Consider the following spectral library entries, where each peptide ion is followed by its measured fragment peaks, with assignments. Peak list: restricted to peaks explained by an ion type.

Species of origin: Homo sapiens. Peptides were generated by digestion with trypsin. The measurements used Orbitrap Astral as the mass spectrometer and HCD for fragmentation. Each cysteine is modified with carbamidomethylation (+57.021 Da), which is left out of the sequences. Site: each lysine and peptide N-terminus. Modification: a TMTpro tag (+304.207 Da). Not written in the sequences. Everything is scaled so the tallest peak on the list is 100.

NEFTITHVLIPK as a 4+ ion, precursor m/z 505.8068
<pre>
110.071 64 Imm-H
120.081 31 Imm-F
211.118 8 internal TH-CO
237.134 5 internal HV
239.115 4 internal TH
274.689 55 y2^2
305.216 3 whole tag
338.184 9 internal THV
419.255 12 b1
451.264 5 internal ITHV
451.319 55 y1
453.244 3 internal TITH
548.296 21 b2
548.372 100 y2
565.300 35 b7-H2O^2
574.304 33 b7^2
604.386 3 y8-NH3^2
614.835 7 b8-H2O^2
623.839 55 b8^2
661.455 4 y3
667.370 2 a3
680.383 68 b9^2
695.368 11 b3
736.921 78 b10^2
778.404 8 b4-H2O
796.418 14 b4
891.491 5 b5-H2O
909.501 13 b5
992.535 30 b6-H2O
1010.546 28 b6
</pre>
ID confidence: 0.99

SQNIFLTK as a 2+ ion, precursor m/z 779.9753
<pre>
120.081 18 Imm-F
305.214 22 whole tag
364.252 32 a1
392.244 70 b1
451.323 74 y1
502.299 21 b2-H2O
520.312 25 b2
552.364 21 y2
606.352 23 a3
634.346 54 b3
665.454 44 y3
719.435 29 a4
747.431 100 b4
812.523 41 y4
877.477 42 b5-NH3
894.500 77 b5
925.601 24 y5
1007.577 34 b6
1108.644 25 b7
</pre>
ID confidence: 0.99

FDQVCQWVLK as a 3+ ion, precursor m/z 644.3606
<pre>
120.080 14 Imm-F
159.091 57 Imm-W
282.703 6 y2^2
305.214 9 whole tag
451.320 100 y1
452.280 11 b1
475.176 7 internal CQW
564.402 54 y2
567.310 21 b2
663.473 27 y3
695.365 66 b3
776.432 5 b4-H2O
794.440 36 b4
849.563 12 y4
954.465 23 b5
1082.519 12 b6
</pre>
ID confidence: 0.99

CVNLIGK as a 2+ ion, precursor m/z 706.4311
<pre>
305.213 39 whole tag
437.250 11 a1
451.317 23 y1
465.243 50 b1
508.339 100 y2
536.318 21 a2
621.422 40 y3
650.359 18 a3
678.354 66 b3
763.445 14 a4
791.439 54 b4
848.557 35 y5
904.524 83 b5
947.618 11 y6
</pre>
ID confidence: 0.99

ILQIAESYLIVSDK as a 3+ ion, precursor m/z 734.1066
<pre>
136.075 88 Imm-Y
185.127 4 internal IA
185.165 4 internal IV-CO
199.070 7 internal ES-H2O
199.180 7 internal LI-CO
201.087 12 internal AE
213.160 3 internal IV
217.082 2 internal ES
223.106 4 internal SY-CO
227.176 4 internal LI
242.148 2 internal LQ
249.158 2 internal YL-CO
251.101 5 internal SY
270.107 30 internal AES-H2O
277.155 2 internal YL
288.118 4 internal AES
305.213 10 whole tag
314.171 8 internal IAE
364.187 2 internal SYL
390.305 2 a1
401.202 2 internal IAES
418.298 20 b1
451.318 41 y1
531.382 20 b2
566.345 28 y2
631.446 2 a3
635.372 3 y3-H2O
653.378 67 y3
659.440 100 b3
728.111 1 parent-H2O^3
744.530 2 a4
752.448 45 y4
755.503 2 b4-NH3
772.523 51 b4
843.564 24 b5
847.525 2 y5-H2O
865.530 17 y5
972.601 9 b6
978.626 5 y6
1041.625 61 b7-H2O
1059.636 18 b7
1194.703 2 a8
1204.684 9 b8-H2O
1222.700 5 b8
1335.788 7 b9
</pre>
ID confidence: 0.99